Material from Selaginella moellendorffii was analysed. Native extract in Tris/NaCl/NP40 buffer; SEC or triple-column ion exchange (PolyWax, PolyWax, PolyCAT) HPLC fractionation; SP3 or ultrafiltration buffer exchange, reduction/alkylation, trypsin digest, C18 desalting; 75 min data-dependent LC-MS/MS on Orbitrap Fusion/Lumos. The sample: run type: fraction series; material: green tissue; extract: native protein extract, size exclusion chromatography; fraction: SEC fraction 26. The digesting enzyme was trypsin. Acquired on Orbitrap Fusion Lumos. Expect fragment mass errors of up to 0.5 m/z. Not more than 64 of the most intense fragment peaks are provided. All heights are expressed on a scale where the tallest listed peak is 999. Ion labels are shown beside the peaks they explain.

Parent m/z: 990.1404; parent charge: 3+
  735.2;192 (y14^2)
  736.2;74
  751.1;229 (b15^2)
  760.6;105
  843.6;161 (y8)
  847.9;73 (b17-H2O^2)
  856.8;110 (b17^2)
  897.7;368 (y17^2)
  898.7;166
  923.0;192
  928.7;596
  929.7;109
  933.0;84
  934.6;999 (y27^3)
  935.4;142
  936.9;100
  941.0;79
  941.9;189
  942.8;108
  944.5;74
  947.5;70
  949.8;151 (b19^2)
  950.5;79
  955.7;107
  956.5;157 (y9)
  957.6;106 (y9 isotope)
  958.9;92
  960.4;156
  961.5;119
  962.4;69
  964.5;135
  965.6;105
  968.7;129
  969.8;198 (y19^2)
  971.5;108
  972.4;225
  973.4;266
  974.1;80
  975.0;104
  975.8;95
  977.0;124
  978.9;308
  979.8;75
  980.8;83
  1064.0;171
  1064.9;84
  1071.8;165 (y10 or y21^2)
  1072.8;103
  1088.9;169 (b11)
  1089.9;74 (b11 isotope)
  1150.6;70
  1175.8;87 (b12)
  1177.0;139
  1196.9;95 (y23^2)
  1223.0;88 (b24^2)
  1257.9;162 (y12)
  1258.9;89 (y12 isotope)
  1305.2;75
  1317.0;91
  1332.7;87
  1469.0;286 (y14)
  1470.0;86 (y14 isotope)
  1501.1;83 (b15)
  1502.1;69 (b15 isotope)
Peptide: APHTAVHIFGGSPNNPNGEDLGNFYSAGK (90%)
Modifications: none
Theoretical neutral mass: 2967.3900 Da
Intensity explained: 44%
Bonds covered: 11 of 28
Measured neutral mass: 2967.399 Da
Stretches of unproven order: A1-P2, H3-V6, H7-G10, P13-N15, P16-N17, G18-E19, G22-F24, Y25-K29